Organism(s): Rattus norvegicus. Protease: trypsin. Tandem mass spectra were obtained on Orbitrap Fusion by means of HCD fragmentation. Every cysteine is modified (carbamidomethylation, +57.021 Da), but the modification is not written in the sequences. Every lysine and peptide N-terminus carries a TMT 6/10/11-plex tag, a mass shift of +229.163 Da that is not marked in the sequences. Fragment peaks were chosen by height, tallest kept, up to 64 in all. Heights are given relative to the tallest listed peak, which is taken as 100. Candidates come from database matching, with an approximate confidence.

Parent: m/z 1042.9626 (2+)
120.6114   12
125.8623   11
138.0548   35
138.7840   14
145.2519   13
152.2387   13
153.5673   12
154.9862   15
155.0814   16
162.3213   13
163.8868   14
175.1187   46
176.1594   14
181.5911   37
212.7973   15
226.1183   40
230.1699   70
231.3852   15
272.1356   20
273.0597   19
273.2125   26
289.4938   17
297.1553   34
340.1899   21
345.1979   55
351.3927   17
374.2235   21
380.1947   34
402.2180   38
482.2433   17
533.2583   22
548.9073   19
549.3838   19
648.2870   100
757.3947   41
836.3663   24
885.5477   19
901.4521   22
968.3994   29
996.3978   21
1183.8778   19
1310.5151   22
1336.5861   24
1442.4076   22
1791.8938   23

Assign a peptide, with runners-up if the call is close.
1. DGMDTSCSTGSPGAATANR [firm]

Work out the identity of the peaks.
y1: 175.1187
int(PGA): 226.1183
cleaved tag: 230.1699
y2-NH3: 272.1356
int(PGAA): 297.1553
b1: 345.1979
a2: 374.2235
b2: 402.2180
b3: 533.2583
b4: 648.2870
y8: 757.3947
b6: 836.3663
y10: 901.4521
a7: 968.3994
b7: 996.3978
b11-H2O: 1310.5151
y14: 1336.5861

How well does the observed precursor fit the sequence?
The deviation from the calculated m/z of 1042.9624 is +0.2 ppm.

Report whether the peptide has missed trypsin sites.
No missed sites.